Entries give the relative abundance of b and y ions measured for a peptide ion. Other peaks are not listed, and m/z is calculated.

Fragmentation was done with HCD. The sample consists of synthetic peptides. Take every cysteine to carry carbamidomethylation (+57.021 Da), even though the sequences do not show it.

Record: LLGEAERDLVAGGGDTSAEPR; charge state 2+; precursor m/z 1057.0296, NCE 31
175.119 [8] y1
227.175 [3] b2
272.172 [100] y2
284.197 [2] b3
401.214 [1] y3
472.251 [2] y4
559.283 [3] y5
660.331 [58] y6
750.874 [16] y15^2+
769.420 [5] b7
815.395 [1] y16^2+
832.380 [1] y8
850.914 [17] y17^2+
884.447 [19] b8
889.401 [3] y9
915.435 [2] y18^2+
943.946 [4] y19^2+
946.422 [9] y10
997.531 [3] b9
1000.488 [2] y20^2+
1017.460 [18] y11
1096.600 [8] b10
1116.528 [9] y12
1167.637 [5] b11
1224.658 [3] b12
1229.612 [18] y13
1281.680 [1] b13
1338.701 [1] b14
1344.639 [6] y14
1453.728 [39] b15
1641.808 [1] b17
1712.845 [4] b18
1841.888 [30] b19

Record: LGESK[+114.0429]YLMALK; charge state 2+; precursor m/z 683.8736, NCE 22
147.113 [37] y1
260.197 [22] y2
300.155 [20] b3
331.234 [38] y3
453.240 [19] b7^2+
462.274 [38] y4
534.299 [28] y8^2+
575.359 [16] y5
598.821 [55] y9^2+
627.332 [100] y10^2+
629.325 [21] b5
738.422 [53] y6
792.389 [18] b6
905.473 [25] b7
980.560 [21] y7
1036.513 [25] b8
1067.592 [53] y8
1107.550 [33] b9
1196.634 [7] y9
1220.634 [51] b10
1253.656 [8] y10

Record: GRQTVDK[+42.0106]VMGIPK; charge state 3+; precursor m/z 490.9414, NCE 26
147.113 [10] y1
214.130 [2] b2
222.122 [1] b4^2+
244.166 [100] y2
273.159 [2] y5^2+
342.188 [2] b3
357.250 [2] y3
407.746 [7] y7^2+
414.222 [24] b7^2+
414.271 [32] y4
443.236 [21] b4
463.756 [13] b8^2+
465.260 [8] y8^2+
542.305 [20] b5
545.312 [96] y5
644.380 [48] y6
657.331 [20] b6
814.486 [13] y7
827.437 [43] b7
926.505 [16] b8
929.512 [24] y8
1114.567 [11] b10

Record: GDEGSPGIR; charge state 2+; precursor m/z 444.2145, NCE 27
173.056 [33] b2
175.119 [8] y1
221.642 [22] y4^2+
265.158 [4] y5^2+
288.203 [2] y2
302.098 [8] b3
345.224 [10] y3
359.120 [2] b4
442.277 [100] y4
446.152 [6] b5
529.309 [22] y5
586.331 [70] y6
715.373 [22] y7

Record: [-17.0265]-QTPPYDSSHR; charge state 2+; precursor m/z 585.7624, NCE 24
175.119 [3] y1
310.140 [3] b3
312.178 [2] y2
399.210 [2] y3
407.193 [1] b4
431.196 [2] y7^2+
479.723 [100] y8^2+
486.242 [8] y4
570.256 [1] b5
601.269 [8] y5
685.283 [1] b6
764.332 [3] y6
861.385 [12] y7
958.438 [1] y8
996.406 [1] b9

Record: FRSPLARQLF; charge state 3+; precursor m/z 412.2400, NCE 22
166.086 [36] y1
244.634 [5] b4^2+
279.170 [2] y2
301.176 [2] b5^2+
391.209 [5] b3
407.229 [2] y3
414.746 [6] b7^2+
478.775 [49] b8^2+
488.262 [1] b4
535.317 [100] b9^2+
544.322 [1] y9^2+
563.330 [6] y4
601.346 [4] b5
634.367 [26] y5
747.451 [1] y6